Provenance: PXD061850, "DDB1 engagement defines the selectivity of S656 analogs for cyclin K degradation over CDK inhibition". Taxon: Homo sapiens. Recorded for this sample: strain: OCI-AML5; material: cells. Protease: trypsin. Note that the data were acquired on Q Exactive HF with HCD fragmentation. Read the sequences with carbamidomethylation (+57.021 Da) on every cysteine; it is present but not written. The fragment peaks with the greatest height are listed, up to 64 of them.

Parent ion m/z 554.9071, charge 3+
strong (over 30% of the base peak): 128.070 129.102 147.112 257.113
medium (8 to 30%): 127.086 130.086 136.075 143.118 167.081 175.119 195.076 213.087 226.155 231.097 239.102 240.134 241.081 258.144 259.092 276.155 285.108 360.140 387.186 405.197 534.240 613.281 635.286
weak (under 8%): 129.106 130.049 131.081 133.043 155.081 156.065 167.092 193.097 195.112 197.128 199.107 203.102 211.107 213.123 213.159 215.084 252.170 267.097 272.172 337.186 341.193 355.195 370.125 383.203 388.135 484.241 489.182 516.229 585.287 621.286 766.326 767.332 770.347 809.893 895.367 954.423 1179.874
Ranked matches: no peptide assigned
Observed mass: 1661.699 Da